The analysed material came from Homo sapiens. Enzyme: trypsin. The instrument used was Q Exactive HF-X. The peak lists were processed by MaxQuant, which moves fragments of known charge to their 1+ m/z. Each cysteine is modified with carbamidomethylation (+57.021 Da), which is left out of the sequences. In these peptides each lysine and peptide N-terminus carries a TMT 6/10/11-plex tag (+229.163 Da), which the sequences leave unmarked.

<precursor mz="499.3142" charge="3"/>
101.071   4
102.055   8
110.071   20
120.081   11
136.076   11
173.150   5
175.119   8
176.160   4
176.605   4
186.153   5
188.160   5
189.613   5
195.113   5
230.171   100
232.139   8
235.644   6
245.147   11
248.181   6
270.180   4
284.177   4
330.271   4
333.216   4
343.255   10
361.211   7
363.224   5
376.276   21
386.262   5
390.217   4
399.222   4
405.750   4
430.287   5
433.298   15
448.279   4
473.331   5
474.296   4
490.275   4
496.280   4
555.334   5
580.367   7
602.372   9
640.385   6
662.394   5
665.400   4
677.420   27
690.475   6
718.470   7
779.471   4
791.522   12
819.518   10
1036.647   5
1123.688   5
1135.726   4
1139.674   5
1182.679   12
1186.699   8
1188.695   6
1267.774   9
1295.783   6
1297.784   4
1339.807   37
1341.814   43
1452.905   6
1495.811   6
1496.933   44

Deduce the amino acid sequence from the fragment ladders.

Precursor: m/z 499.3142; charge: 3+; neutral mass: 1494.921 Da.

y series read C-terminus first; origin at water plus a proton (19.018):
y1 376.276: +357.258 = K(+229.16)
y2 433.298: +57.022 = G
y3 580.367: +147.069 = F
y4 677.420: +97.053 = P
y6 1135.726: +458.306 = a gap that fits K(+229.16) + T (order open)
Between the last y ion and the whole peptide (MH+): 360.20 = M with the terminal +229.16

b ions: N-terminus first, starting mass one proton (1.007):
b1 361.211: +360.204 = M with the terminal +229.16
b2 718.470: +357.259 = K(+229.16)
b3 819.518: +101.048 = T

Peptide matched to the spectrum: MKTPFGK, computed mass 1494.920 Da.

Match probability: 0.99
Interpreted peaks:
m/z 120.081: imm. F
m/z 230.171: cleaved tag
m/z 333.216: a1
m/z 361.211: b1
m/z 376.276: y1
m/z 433.298: y2
m/z 580.367: y3
m/z 677.420: y4
m/z 690.475: a2
m/z 718.470: b2
m/z 791.522: a3
m/z 819.518: b3
m/z 1135.726: y6